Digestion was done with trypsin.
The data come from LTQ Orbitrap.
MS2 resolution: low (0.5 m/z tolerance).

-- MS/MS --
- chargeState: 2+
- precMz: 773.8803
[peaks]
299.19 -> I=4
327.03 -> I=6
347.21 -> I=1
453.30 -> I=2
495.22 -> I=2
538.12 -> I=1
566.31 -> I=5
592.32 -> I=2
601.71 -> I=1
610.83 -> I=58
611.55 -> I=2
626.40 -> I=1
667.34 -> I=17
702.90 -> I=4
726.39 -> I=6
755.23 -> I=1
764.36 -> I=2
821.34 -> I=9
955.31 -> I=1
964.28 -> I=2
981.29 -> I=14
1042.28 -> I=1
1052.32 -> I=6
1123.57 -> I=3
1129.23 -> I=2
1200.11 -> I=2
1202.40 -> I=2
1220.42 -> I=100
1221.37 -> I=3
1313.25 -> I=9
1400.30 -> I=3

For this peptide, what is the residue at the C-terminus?
It is lysine (K).

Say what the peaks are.
592.32: y_6; 821.34: y_9 +GGD; 981.29: y_10 +C[Carbamidomethyl]; 1052.32: y_11 +A; 1123.57: y_12 +A; 1220.42: y_13 +P; 610.83: y_13^2; 667.34: y_14^2 +L; 702.90: y_15^2 +A; 327.03: b_4; 495.22: b_6 +PA; 566.31: b_7 +A; 726.39: b_8 +C[Carbamidomethyl]; 955.31: b_11 +GGD; 1042.28: b_12 +S; 1313.25: b_15 +SAL; 1400.30: b_16 +S; 1202.40: y_13-H2O; 299.19: a_4; 1221.37: y_13 13C

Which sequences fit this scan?
1) AAALPAAC[Carbamidomethyl]GGDSSALSK - 0.99

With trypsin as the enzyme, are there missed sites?
No missed cleavages.